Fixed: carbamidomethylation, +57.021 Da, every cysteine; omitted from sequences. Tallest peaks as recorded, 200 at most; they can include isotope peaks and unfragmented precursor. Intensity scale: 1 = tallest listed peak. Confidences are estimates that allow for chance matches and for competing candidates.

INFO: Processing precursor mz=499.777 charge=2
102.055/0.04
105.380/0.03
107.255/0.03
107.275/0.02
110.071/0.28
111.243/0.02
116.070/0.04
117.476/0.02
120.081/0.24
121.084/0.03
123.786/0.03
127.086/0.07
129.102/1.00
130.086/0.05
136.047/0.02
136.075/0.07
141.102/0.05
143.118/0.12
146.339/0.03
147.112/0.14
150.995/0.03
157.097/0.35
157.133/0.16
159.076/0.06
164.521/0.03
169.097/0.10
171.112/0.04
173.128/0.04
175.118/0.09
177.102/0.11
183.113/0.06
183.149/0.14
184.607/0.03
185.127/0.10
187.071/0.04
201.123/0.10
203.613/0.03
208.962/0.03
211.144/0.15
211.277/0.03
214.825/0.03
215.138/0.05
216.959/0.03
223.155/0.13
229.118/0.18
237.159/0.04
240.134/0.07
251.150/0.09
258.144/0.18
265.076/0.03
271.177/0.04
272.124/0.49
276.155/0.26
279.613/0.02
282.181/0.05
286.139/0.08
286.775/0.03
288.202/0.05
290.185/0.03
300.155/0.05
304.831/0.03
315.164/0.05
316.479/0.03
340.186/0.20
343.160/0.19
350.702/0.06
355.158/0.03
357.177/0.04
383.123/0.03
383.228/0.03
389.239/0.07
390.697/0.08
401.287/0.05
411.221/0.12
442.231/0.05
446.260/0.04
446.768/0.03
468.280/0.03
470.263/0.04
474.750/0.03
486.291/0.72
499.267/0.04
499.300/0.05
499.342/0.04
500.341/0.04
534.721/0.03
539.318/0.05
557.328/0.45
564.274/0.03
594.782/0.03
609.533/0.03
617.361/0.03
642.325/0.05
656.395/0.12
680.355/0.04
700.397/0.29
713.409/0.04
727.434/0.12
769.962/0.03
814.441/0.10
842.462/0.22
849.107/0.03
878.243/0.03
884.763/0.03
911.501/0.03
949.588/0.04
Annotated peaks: 147.112 [y1+]; 276.155 [y2+]; 389.239 [y3+]; 486.291 [y4+]; 557.328 [y5+]; 656.395 [y6+]; 727.434 [y7+]; 842.462 [y8+]; 157.097 [b1+]; 272.124 [b2+]; 343.160 [b3+]; 442.231 [b4+]; 130.086 [y1-NH3+]; 258.144 [y2-H2O+]; 468.280 [y4-H2O+]; 539.318 [y5-H2O+]; 129.102 [a1+]; 315.164 [a3+]; 141.102 [int(AP-CO)]; 143.118 [int(AV-CO)]; 159.076 [int(DA-CO)]; 169.097 [int(AP)]; 171.112 [int(AV)]; 183.149 [int(PL-CO)]; 187.071 [int(DA)]; 211.144 [int(PL)]; 282.181 [int(APL)]; 286.139 [int(DAV)]; 340.186 [int(PLE)]; 357.177 [int(DAVA)]; 411.221 [int(APLE)]; 102.055 [immonium E]
Best hit: (carb)-IDAVAPLEK (confidence 99%)
Backbone bonds with an ion: 8 of 8 | Protein: Alcohol dehydrogenase 6 (ADH6, P28332) | Taxon: Homo sapiens | Neutral mass: 997.539 Da

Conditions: Source organism: Homo sapiens. Conditions of this sample: clinical group: histologically normal; time: adult; material: liver; extract: basic reversed-phase peptide fractionation; method: basic reversed-phase fractionation, LTQ Orbitrap Velos; fraction: 18. Protease used: trypsin. Fragmentation mode: HCD.